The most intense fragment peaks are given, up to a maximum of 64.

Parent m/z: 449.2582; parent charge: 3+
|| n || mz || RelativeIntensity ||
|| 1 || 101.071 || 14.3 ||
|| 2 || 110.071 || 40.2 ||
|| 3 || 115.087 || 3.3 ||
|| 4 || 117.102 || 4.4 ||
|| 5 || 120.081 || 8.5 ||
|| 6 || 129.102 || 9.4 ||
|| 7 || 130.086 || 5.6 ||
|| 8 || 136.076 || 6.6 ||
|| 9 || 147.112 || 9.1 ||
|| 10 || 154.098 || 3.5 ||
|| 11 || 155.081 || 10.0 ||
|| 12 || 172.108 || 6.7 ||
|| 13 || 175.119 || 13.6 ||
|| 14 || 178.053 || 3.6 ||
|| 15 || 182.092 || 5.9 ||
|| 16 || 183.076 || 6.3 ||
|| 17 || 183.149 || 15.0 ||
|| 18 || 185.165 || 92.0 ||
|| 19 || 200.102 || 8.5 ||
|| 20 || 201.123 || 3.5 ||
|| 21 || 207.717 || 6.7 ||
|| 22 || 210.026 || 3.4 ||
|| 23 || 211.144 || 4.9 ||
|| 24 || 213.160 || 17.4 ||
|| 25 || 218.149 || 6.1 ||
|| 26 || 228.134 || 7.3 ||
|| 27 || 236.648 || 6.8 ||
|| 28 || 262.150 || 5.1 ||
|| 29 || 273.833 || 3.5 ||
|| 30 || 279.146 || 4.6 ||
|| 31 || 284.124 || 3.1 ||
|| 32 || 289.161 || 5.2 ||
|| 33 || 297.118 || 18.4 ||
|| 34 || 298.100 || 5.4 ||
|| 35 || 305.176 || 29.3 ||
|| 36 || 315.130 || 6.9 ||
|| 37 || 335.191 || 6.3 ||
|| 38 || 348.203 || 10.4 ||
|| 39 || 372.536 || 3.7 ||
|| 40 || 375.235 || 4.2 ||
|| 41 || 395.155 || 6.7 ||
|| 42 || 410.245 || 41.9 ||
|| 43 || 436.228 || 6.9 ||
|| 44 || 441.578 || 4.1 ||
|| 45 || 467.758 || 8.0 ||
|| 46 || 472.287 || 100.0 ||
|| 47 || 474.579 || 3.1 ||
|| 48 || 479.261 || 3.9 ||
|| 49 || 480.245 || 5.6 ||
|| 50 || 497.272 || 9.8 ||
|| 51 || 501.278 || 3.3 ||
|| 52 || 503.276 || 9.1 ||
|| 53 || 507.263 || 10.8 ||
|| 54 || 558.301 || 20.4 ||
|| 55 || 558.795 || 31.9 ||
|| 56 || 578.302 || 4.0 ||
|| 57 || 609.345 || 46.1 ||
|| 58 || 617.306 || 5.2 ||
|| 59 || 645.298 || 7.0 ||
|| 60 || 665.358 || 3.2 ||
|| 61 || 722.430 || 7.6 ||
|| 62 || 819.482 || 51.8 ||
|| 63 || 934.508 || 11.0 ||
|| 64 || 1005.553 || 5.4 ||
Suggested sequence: LVQADPIHPISR
Match probability: 0.99
Modified residues: none
Theoretical neutral mass: 1344.7514 Da
Mass error: +1.0 ppm
Matched intensity: 74%
Bond coverage: 10 of 11
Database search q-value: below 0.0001
Source protein: DUF2332 domain-containing protein (RAM_05580, A0A9R0NS40)
Location: 62-73
Ion assignments:
101.07,immonium Q
110.07,immonium H
172.11,internal-QA-CO
175.12,y1
183.15,internal-PI-CO
185.17,a2
200.10,internal-QA
201.12,internal-IS
211.14,internal-PI
213.16,b2
228.13,y4-NH3++
236.65,y4++
262.15,y2
284.12,internal-ADP
305.18,y5++
315.13,internal-QAD
348.20,internal-PIH
375.24,y3
410.25,y7++
467.76,y8++
472.29,y4
503.28,y9++
558.30,y10-H2O++
558.80,y10-NH3++
609.35,y5
722.43,y6
819.48,y7
934.51,y8
1005.55,y9

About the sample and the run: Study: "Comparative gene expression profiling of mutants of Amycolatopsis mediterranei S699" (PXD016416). Species of origin: Amycolatopsis mediterranei S699. Experimental condition: material: cells. The protease here was trypsin. Run on Q Exactive.